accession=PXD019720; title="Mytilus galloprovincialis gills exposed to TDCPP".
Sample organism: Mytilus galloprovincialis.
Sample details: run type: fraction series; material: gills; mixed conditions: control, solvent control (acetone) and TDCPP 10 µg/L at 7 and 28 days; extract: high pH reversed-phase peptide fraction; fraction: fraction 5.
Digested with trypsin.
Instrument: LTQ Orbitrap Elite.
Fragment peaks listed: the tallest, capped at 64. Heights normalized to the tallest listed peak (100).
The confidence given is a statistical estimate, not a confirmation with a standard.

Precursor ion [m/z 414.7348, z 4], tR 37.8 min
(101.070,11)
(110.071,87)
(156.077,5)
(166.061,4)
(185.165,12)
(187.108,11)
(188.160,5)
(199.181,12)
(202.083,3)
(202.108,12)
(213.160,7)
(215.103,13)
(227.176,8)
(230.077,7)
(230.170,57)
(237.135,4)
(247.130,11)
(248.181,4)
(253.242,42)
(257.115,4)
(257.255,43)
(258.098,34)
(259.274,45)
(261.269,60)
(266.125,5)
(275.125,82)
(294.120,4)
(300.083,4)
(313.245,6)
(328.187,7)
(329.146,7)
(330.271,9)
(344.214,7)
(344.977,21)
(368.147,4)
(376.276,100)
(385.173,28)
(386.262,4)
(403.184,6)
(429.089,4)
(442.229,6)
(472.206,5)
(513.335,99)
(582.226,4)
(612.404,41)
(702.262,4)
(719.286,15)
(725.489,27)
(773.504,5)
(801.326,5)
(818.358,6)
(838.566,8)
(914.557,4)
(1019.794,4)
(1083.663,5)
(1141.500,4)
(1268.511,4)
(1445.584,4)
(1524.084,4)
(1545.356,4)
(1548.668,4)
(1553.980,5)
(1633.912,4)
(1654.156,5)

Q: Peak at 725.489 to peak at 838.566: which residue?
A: Between the peaks lies a gap of 113.077, matching leucine or isoleucine (L/I), for which the residue mass is 113.084.

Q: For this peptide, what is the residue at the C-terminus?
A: That is lysine (K).

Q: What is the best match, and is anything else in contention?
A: HHQSNDVILVHK(tmt) 99%

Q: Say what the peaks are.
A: 376.276 y1; 513.335 y2; 612.404 y3; 725.489 y4; 838.566 y5; 275.125 b2; 403.184 b3; 719.286 b6; 818.358 b7; 257.115 b2-H2O; 385.173 b3-H2O; 472.206 b4-H2O; 294.120 b5-NH3(2+); 702.262 b6-NH3; 801.326 b7-NH3; 247.130 a2; 185.165 internal VI-CO; 187.108 internal DV-CO; 199.181 internal IL-CO; 202.083 internal SN; 213.160 internal VI; 215.103 internal DV; 227.176 internal IL; 230.077 internal ND; 237.135 internal VH; 266.125 internal HQ; 328.187 internal DVI; 329.146 internal NDV; 442.229 internal NDVI; 101.070 immonium Q; 110.071 immonium H; 230.170 intact tag

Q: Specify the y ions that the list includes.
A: y1, y2, y3, y4 and y5.

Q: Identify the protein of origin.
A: SH2 domain-containing protein (MGAL_10B042320, A0A8B6F025), residues 681 to 692.

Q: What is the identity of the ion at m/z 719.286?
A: m/z 719.286 is labelled b6, which refers to the first 6 residues (HHQSND), charge 1+.